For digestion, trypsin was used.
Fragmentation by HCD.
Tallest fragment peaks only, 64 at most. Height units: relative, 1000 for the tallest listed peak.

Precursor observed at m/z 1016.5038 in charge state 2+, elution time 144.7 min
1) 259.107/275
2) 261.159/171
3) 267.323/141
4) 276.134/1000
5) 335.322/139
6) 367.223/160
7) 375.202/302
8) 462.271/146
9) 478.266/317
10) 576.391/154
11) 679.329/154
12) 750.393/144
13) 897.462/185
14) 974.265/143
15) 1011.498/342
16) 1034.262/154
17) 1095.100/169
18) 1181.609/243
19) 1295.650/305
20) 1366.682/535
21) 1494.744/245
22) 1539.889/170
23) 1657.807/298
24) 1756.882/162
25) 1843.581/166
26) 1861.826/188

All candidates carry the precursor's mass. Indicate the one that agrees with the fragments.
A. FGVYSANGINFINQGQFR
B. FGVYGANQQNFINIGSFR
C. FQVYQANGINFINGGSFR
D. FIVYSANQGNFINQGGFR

Answer: C
Match counts for b and y ions: 0 for A, 0 for B, 11 for C and 1 for D.

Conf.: almost certain
Peak identities: b2-NH3 = 259.107 | int(FI) = 261.159 | b2 = 276.134 | b3 = 375.202 | y7 = 750.393 | y8 = 897.462 | y9 = 1011.498 | y11 = 1181.609 | y12 = 1295.650 | y13 = 1366.682 | y14 = 1494.744 | y15 = 1657.807 | y16 = 1756.882